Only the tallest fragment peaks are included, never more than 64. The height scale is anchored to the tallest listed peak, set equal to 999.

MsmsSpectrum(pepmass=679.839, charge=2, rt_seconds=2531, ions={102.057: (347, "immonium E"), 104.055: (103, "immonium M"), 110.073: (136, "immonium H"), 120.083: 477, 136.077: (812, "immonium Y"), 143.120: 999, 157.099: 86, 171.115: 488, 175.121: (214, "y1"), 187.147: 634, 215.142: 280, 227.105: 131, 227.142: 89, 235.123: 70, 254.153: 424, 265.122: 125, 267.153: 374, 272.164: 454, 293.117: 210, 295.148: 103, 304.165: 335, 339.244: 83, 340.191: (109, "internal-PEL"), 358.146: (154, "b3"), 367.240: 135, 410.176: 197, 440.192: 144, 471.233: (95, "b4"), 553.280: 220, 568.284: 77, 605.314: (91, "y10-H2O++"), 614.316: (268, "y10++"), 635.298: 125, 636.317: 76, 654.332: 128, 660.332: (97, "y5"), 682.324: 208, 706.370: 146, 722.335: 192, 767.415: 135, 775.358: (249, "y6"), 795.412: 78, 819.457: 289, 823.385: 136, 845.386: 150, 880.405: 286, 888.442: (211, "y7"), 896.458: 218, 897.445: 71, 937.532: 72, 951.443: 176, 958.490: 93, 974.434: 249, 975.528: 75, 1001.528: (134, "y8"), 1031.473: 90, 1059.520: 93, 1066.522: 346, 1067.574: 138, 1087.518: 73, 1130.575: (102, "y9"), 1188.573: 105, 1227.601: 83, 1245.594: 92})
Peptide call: MPELIDNAYHR - very strong, 99%
PTMs: none; Elemental formula: C59H91N17O18S; Calculated monoisotopic mass: 1357.6449 Da; Intensity explained: 24%; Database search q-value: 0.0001; Observed mass: 1357.663 Da
Further peaks fit a co-eluting peptide: FFDAGTSGGMSGAR/2 at m/z 680.81, with 295.148 b2, 410.176 b3, 635.298 y7, 722.335 y8, 823.385 y9, 880.405 y10, 951.443 y11

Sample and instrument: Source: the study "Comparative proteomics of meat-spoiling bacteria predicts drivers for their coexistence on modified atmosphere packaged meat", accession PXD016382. The sample: material: bacterial cells; medium: meat simulation medium; time: exponential growth phase. The digest was prepared with trypsin. MS/MS on Q Exactive HF-X, fragmentation by HCD.